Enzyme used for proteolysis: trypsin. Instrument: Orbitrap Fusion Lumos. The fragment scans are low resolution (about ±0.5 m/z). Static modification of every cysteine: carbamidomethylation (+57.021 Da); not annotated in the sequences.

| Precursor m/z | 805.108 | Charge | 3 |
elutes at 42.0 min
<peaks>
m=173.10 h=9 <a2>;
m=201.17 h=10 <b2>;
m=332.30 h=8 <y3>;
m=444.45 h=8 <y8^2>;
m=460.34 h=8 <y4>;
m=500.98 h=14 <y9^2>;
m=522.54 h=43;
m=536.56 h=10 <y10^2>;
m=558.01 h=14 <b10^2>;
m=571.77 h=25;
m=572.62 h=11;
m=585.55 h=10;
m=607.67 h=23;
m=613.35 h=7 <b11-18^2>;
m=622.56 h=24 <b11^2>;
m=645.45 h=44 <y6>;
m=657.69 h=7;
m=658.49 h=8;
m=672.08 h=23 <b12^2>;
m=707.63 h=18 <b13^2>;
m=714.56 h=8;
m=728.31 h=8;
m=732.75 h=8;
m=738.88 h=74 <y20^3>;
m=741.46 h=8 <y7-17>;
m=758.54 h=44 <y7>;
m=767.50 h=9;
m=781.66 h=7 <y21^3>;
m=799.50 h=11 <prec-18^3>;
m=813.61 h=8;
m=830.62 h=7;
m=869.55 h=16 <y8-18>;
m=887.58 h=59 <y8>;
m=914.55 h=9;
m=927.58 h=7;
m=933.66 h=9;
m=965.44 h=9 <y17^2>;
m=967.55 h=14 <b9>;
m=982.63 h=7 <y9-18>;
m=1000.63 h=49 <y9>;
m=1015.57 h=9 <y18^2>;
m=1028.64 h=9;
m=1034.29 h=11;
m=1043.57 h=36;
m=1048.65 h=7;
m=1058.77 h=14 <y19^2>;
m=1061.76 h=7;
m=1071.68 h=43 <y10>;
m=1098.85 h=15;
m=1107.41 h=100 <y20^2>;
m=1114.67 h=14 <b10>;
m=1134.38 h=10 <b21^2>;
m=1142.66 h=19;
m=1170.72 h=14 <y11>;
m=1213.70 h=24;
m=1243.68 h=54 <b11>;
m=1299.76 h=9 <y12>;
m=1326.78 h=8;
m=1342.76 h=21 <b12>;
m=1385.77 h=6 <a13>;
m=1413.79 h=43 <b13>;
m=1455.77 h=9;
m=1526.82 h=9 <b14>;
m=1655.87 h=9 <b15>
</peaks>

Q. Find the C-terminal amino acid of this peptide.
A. Lysine, K.

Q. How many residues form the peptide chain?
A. The peptide is 22 residues long.

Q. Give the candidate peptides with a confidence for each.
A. AEPSVIRDVFEVAIELGQKGQK (99%)

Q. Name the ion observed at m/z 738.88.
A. At m/z 738.88: y20^3, corresponding to the last 20 residues (PSVIRDVFEVAIELGQKGQK), charge 3+.

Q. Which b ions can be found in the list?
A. b2, b9, b10, b11, b12, b13, b14, b15 and b21.

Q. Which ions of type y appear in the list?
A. y3, y4, y6, y7, y8, y9, y10, y11, y12, y17, y18, y19, y20 and y21.